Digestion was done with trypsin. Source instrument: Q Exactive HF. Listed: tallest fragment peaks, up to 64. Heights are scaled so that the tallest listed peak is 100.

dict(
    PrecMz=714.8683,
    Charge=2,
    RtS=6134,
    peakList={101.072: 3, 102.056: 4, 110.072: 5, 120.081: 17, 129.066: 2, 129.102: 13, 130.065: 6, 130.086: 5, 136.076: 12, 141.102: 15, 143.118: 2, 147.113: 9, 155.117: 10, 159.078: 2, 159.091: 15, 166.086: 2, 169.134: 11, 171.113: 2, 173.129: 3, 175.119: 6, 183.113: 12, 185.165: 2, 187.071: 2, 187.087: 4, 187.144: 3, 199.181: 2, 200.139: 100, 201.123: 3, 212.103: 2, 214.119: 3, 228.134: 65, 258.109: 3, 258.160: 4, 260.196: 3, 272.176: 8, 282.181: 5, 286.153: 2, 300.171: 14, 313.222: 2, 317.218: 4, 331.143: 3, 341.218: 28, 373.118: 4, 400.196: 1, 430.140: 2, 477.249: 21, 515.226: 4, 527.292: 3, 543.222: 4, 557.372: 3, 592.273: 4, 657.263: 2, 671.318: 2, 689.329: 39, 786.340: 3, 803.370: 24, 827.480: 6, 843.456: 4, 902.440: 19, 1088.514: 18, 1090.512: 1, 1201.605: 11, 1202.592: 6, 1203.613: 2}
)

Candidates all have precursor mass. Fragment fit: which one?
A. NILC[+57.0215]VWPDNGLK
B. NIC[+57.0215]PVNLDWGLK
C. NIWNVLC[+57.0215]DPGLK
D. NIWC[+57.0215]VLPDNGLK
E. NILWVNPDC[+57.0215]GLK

Answer: E
Looking at matched b and y ions, we get 7 for A, 5 for B, 6 for C, 5 for D and 13 for E.

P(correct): 0.99
Matched peaks:
- 147.113: y1+ +K
- 260.196: y2+ +L
- 317.218: y3+ +G
- 477.249: y4+ +C[+57.0215]
- 592.273: y5+ +D
- 689.329: y6+ +P
- 803.370: y7+ +N
- 902.440: y8+ +V
- 1088.514: y9+ +W
- 1201.605: y10+ +L
- 228.134: b2+ +NI
- 341.218: b3+ +L
- 527.292: b4+ +W
- 129.102: y1-H2O+
- 130.086: y1-NH3+
- 671.318: y6-H2O+
- 786.340: y7-NH3+
- 200.139: a2+
- 313.222: a3+
- 143.118: GL-CO internal
- 171.113: GL internal
- 212.103: NP internal
- 214.119: VN internal
- 258.160: WV-CO internal
- 272.176: LW-CO internal
- 286.153: WV internal
- 300.171: LW internal
- 331.143: C[+57.0215]GL internal
- 373.118: PDC[+57.0215] internal
- 400.196: WVN internal
- 430.140: PDC[+57.0215]G internal
- 543.222: PDC[+57.0215]GL internal
- 159.091: W immonium